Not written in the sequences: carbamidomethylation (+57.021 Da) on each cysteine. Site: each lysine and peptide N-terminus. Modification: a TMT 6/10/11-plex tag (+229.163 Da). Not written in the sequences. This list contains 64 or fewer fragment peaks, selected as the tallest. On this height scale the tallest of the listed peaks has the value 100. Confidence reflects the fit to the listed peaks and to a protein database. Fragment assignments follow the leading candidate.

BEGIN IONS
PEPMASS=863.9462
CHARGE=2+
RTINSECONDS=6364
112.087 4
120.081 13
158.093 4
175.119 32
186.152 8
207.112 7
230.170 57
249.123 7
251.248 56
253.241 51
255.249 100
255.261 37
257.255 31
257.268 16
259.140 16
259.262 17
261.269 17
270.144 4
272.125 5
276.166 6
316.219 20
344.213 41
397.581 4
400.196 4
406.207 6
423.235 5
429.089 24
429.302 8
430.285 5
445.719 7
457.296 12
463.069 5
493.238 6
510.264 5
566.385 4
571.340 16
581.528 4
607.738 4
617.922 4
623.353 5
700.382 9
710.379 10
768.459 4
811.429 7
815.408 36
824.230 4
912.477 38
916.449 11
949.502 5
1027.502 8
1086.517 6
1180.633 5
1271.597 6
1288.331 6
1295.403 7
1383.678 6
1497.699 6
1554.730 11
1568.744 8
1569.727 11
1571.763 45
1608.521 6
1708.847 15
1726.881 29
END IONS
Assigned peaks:
175.119 y1 +R
276.166 y2 +T
423.235 y3 +F
510.264 y4 +S
623.353 y5 +L
710.379 y6 +S
811.429 y7 +T
912.477 y8 +T
1027.502 y9 +D
1383.678 y12 +LNE
344.213 b1 +N
457.296 b2 +L
571.340 b3 +N
700.382 b4 +E
815.408 b5 +D
916.449 b6 +T
158.093 y1-NH3
259.140 y2-NH3
406.207 y3-NH3
493.238 y4-NH3
1086.517 b8-H2O
316.219 a1
429.302 a2
1726.881 precursor
112.087 immonium R-NH3
120.081 immonium F
230.170 intact tag
Interpretation: NLNEDTTSLSFTR
How sure: very strong
Alternatives: none
Modified residues: only the fixed ones
Elemental formula: C70[13C]4H120N19[15N]O27
Mass error: +2.4 ppm
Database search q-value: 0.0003
Observed mass: 1725.878 Da
Residues the ladder does not order: none

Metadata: The biological material was derived from Cyprinodon variegatus. Proteolytic enzyme: trypsin. The mass spectrometer was LTQ Orbitrap Elite.